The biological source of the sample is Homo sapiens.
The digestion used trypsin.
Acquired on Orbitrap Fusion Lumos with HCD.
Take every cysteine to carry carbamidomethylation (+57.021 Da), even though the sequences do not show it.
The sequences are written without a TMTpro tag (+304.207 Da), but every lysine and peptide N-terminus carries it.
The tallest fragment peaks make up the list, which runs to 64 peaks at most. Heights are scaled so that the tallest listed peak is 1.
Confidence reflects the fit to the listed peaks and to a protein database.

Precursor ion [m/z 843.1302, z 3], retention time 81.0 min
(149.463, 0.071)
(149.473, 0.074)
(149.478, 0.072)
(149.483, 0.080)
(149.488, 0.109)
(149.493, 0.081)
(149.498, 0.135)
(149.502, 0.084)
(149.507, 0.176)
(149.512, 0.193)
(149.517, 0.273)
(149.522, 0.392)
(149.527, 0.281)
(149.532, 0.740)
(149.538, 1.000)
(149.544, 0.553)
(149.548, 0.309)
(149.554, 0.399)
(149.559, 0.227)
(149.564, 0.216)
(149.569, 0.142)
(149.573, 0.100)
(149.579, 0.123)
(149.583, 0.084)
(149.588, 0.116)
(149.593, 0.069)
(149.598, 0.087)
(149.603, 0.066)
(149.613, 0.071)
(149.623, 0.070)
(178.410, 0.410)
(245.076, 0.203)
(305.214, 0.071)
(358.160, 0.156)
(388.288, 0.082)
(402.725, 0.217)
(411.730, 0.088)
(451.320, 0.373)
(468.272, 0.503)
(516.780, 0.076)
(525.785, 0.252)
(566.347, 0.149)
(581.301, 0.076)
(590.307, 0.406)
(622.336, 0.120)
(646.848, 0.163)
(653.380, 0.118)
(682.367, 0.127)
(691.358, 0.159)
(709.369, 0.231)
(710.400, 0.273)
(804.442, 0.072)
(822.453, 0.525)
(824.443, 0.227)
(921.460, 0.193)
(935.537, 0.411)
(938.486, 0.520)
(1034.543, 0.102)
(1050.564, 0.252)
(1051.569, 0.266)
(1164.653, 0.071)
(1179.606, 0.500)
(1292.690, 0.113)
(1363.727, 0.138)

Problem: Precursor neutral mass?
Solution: 2526.369 Da, i.e. (m/z − 1.00728) × 3.

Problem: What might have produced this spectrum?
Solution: ESTSLLDELALINNGSDK
Confidence in the match: confident

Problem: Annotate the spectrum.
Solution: 305.214: intact tag, 358.160: internal LDE, 451.320: y1, 566.347: y2, 622.336: b3, 653.380: y3, 691.358: b4-H2O, 709.369: b4, 710.400: y4, 804.442: b5-H2O, 822.453: b5, 824.443: y5, 921.460: y6-NH3, 935.537: b6, 938.486: y6, 1034.543: y7-NH3, 1050.564: b7, 1051.569: y7, 1164.653: y8, 1179.606: b8, 1292.690: b9, 1363.727: b10

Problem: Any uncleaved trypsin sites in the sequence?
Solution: The peptide contains none.

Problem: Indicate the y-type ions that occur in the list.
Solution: y1, y2, y3, y4, y5, y6, y7 and y8.

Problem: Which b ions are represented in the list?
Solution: b3, b4, b5, b6, b7, b8, b9 and b10.

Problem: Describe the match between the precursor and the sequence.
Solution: Theoretical m/z = 843.1297, thus error = +0.5 ppm.